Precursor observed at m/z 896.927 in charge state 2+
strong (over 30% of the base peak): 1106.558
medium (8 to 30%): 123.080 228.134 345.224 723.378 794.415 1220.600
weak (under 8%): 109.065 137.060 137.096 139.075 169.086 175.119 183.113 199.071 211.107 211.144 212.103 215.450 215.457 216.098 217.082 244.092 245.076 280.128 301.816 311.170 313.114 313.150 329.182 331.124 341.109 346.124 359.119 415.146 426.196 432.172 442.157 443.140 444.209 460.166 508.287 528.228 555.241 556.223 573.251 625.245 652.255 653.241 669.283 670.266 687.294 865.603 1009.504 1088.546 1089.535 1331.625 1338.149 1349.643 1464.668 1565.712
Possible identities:
- LNTDENPNTASQYGIR, 99%
Chemical formula: C74H117N23O29; Monoisotopic mass: 1791.8388 Da; Backbone bonds with an ion: 11 of 15; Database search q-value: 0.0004; Protein's organism: Synechocystis sp.; Precursor neutral mass: 1791.839 Da
Fragment annotation:
1106.558	y10
1220.600	y11
723.378	y6
228.134	b2
345.224	y3
794.415	y7
460.166	NTDE internal
508.287	y4
175.119	y1
216.098	NT internal
1009.504	y9
1089.535	y10-NH3
670.266	b6-NH3
1349.643	y12
1464.668	y13
217.082	TD internal
329.182	b3
211.107	b2-NH3
687.294	b6
331.124	NTD internal
555.241	b5-H2O
359.119	DEN internal
573.251	b5
212.103	NP internal
444.209	b4
1331.625	y12-H2O
346.124	TDE internal
245.076	DE internal
199.071	TD-H2O internal
556.223	b5-NH3
669.283	b6-H2O
244.092	EN internal
1565.712	y14
311.170	b3-H2O
313.150	PNT internal
426.196	b4-H2O
1088.546	y10-H2O
313.114	NTD-H2O internal
341.109	DEN-H2O internal

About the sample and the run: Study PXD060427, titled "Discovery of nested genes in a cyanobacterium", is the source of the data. The sample was sourced from Synechocystis sp. PCC 6803. High-density culture, rhamnose induction 24 h, bead lysis, DDM solubilisation, anti-FLAG M2 co-IP, FLAG peptide elution; Lys-C/trypsin digestion, StageTip cleanup; EASY-nLC 1200 C18 36 min gradient, Q Exactive HF DDA top7 HCD. Experimental condition: strain: PCC 6803 wild type; material: cells; genotype: wild type carrying rhamnose-inducible FLAG-tagged protein plasmid; medium: CD medium, high-density cultivation; time: 24 h after rhamnose induction; extract: anti-FLAG co-immunoprecipitation eluate. The digesting enzyme was trypsin. Acquisition was done on Q Exactive HF. Note that fragments of known charge are reported as if singly charged.